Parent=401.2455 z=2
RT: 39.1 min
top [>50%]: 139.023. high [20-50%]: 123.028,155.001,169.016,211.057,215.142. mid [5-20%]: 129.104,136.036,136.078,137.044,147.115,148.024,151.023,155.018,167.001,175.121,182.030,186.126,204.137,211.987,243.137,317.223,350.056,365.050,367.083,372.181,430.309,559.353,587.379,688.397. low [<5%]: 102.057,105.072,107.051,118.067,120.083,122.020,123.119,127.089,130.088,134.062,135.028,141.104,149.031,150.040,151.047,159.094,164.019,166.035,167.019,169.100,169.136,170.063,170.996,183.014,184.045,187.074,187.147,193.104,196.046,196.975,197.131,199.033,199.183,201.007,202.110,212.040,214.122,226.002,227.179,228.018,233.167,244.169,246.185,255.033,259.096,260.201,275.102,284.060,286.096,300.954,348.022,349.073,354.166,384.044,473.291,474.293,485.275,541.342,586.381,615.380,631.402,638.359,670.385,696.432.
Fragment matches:
| m/z | ion |
|---|---|
| 147.12 | y1 |
| 204.14 | y2 |
| 317.22 | y3 |
| 430.31 | y4 |
| 559.35 | y5 |
| 688.40 | y6 |
| 243.14 | b2 |
| 372.18 | b3 |
| 129.10 | y1-H2O |
| 130.09 | y1-NH3 |
| 186.13 | y2-H2O |
| 541.34 | y5-H2O |
| 670.39 | y6-H2O |
| 215.14 | a2 |
| 102.06 | immonium E |
Peptide: LEELLGK (confidence 99%)
Modified residues: none; Chemical formula: C36H64N8O12; Mass error: +15.1 ppm; Share of listed intensity explained: 23%; Bond coverage: 6 of 6; Precursor neutral mass: 800.476 Da; Order not shown by the fragments: none

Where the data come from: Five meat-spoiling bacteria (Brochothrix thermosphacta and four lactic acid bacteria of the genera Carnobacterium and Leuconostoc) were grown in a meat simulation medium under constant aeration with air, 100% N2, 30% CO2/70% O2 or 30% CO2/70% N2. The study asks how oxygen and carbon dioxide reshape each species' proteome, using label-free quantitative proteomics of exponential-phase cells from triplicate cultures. The digestion used trypsin. Fragmentation: HCD; instrument: Q Exactive HF-X.